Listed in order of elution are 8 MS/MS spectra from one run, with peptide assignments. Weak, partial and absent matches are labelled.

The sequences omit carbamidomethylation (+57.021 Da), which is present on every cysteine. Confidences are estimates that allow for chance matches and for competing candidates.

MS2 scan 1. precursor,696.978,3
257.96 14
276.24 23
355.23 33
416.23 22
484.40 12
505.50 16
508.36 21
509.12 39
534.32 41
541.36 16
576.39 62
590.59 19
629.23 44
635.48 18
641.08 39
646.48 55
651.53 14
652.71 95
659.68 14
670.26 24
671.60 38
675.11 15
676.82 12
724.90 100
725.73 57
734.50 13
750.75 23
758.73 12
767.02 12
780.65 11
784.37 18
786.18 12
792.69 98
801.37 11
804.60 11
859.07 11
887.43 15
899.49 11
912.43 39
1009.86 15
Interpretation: EGEGST[+79.9663]PAEAAPGAGPKPEEK 0.50; EGEGS[+79.9663]TPAEAAPGAGPKPEEK 0.40
Same sequence; the site is what is uncertain.
Protein: Neuromodulin (GAP43, P06836)
Residues: 82-102
Measured neutral mass: 2087.912 Da
Fragment ions under the best match:
276.24: y2
505.50: y10^2 or b10^2
576.39: y12^2
641.08: b6 or y13^2
676.82: y14^2
724.90: y15^2
784.37: y7
859.07: y17^2
887.43: y18^2
912.43: y9

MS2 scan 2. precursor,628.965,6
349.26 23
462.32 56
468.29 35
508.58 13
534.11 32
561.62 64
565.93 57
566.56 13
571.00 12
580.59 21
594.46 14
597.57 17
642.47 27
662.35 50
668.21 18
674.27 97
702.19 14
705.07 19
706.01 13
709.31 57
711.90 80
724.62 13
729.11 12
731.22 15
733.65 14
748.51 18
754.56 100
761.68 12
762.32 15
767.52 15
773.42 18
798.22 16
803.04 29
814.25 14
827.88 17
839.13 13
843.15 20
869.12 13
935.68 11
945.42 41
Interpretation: HGGYKPTDEHKTDLNPDNLQGGDDLDPNYVLSSR via the M+1 peak 0.30; HGGYKPTDEHKTDLN[+0.9840]PDNLQGGDDLDPNYVLSSR 0.20; HGGYKPTDEHKTDLNPDN[+0.9840]LQGGDDLDPNYVLSSR 0.20; HGGYKPTDEHKTDLNPDNLQ[+0.9840]GGDDLDPNYVLSSR 0.10
Protein: Creatine kinase B-type (CKB, Q5EA61)
Residues: 97-130
Measured neutral mass: 3767.746 Da (M+1 peak)
Fragment ions under the best match:
349.26: y3
462.32: y4
468.29: y8^2
561.62: y5 or b10^2
674.27: b18^3
711.90: b19^3
724.62: y6
754.56: b20^3 or y14^2
935.68: y8
945.42: b26^3

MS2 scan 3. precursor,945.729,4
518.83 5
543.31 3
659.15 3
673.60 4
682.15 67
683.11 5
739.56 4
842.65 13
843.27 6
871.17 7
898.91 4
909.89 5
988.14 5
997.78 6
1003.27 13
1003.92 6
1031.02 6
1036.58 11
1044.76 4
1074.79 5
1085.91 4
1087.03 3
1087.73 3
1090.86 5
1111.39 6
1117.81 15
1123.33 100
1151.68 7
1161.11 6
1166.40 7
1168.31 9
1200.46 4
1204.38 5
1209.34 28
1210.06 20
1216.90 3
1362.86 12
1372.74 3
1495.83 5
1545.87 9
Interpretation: VAEIPFNSTNKYQLSIHETEDPNDNRYLLVMK via the M+1 peak 0.60; VAEIPFNSTNKYQLSIHETEDPN[+0.9840]DNRYLLVMK 0.10
A deamidated peptide is hard to tell from a heavier isotope of the unmodified one.
Measured neutral mass: 3778.887 Da (M+1 peak)
Fragment ions under the best match:
518.83: y8^2
682.15: y11^2
739.56: y12^2
1036.58: y8 or b18^2
1123.33: y28^3
1168.31: b30^3
1209.34: b21^2
1362.86: y11
1495.83: y25-18^2

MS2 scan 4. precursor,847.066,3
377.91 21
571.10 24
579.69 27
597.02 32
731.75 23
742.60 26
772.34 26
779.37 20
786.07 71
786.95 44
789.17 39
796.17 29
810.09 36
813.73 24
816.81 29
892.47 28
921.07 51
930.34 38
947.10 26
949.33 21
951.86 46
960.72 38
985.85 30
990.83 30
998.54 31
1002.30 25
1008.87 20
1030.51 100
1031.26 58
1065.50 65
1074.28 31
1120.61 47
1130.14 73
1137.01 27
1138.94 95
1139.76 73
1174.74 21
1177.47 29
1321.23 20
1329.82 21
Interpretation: MMESGTTMVSYQPLGDKVNFFR via the M+1 peak 0.40; MMESGTTMVSYQ[+0.9840]PLGDKVNFFR 0.25; MMESGTTMVSYQPLGDKVN[+0.9840]FFR 0.15
Measured neutral mass: 2538.176 Da (M+1 peak)
Fragment ions under the best match:
597.02: y10^2
742.60: y12^2
786.07: y13^2
951.86: y16^2
1002.30: y17^2
1030.51: y18^2
1074.28: y19^2
1138.94: y20^2

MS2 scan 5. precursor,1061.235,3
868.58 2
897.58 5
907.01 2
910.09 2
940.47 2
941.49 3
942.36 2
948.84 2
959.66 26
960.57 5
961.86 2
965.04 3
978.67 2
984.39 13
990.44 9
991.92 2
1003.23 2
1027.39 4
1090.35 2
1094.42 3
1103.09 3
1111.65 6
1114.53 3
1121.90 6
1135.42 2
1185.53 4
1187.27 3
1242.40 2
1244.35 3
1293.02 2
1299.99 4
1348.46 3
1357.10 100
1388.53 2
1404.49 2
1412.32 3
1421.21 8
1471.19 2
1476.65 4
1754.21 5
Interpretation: LVQQPQN[+0.9840]MSTFINRPALGILPPENFVEK 0.35; LVQQPQ[+0.9840]NMSTFINRPALGILPPENFVEK 0.30; LVQQ[+0.9840]PQNMSTFINRPALGILPPENFVEK 0.10
Same sequence; the site is what is uncertain.
Measured neutral mass: 3180.683 Da
Fragment ions under the best match:
897.58: y16^2
940.47: b8
941.49: y8-18
942.36: y8-18+i
959.66: y8
960.57: y8+i
984.39: y26-18^3
1027.39: b9
1103.09: b20-18^2
1185.53: y10
1187.27: y21^2
1357.10: y24^2
1412.32: y25-18^2
1421.21: y25^2

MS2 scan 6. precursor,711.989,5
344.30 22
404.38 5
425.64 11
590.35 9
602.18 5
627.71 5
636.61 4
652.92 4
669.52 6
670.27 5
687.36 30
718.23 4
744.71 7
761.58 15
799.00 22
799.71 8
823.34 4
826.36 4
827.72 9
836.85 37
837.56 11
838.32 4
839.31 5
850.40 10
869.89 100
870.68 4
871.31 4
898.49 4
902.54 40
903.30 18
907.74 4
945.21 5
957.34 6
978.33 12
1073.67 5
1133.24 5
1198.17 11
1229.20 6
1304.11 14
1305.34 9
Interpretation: AAVTAFWSKVHVDEVGGEALGRLLVVYPWTQR via the M+1 peak 0.90
Chemical formula: C165H252N44O44
Protein: Hemoglobin beta (HBB, D4QBB3)
Residues: 8-39
Measured neutral mass: 3554.909 Da (M+1 peak)
Fragment ions:
344.30: y5^2
404.38: y3
425.64: y6^2
590.35: y4
670.27: y5-17
687.36: y5
744.71: y12^2
799.00: b23^3
836.85: b24^3 or y14^2
850.40: y6
869.89: b25^3
902.54: b26^3
978.33: b19^2
1304.11: b25^2

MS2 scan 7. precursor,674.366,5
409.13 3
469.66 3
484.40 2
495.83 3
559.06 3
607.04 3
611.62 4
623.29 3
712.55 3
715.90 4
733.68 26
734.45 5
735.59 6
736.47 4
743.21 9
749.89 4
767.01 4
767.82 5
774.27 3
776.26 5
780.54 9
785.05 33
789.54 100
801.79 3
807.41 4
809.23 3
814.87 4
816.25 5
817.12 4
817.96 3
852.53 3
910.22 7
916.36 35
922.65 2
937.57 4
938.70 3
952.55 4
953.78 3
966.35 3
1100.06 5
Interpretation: TLASHLPSDFTPAVHASLDKFLANVSTVLTSK 0.70
Measured neutral mass: 3366.794 Da
Fragment ions:
623.29: b6
733.68: y21^3
735.59: y7
789.54: b8-18
807.41: b8
922.65: b9

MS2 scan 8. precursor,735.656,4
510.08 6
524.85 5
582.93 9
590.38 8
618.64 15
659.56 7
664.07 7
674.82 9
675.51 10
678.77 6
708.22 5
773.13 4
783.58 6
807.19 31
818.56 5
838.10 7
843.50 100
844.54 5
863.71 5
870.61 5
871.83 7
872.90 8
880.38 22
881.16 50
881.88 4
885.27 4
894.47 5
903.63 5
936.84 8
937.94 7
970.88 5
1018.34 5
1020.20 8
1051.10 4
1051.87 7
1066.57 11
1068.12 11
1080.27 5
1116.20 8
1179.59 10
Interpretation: QGLLPSLEDLLFYTIAEGQEKIPVHK via the M+1 peak 0.90
Chemical formula: C136H216N32O40
Protein: glutaminase (GLS, A0A3Q1NBH6)
Residues: 138-163
Measured neutral mass: 2938.595 Da (M+1 peak)
Fragment ions:
582.93: y10^2
618.64: y11^2
674.82: y12^2
807.19: y14^2
843.50: b15-18^2 or y22^3
880.38: y15^2
1051.10: y18^2
1066.57: b10
1179.59: b11

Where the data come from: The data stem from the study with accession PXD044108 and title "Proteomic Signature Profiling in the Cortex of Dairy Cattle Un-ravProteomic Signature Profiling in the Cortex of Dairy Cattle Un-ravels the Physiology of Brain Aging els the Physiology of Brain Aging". The biological source of the sample is Bos taurus. Sample conditions: material: brain cortex; health: healthy; treatment: adult (7-12 years). The enzyme used for digestion was trypsin. Measured on LTQ Orbitrap (CID). Fragment masses are of low resolution, good to about 0.5 m/z.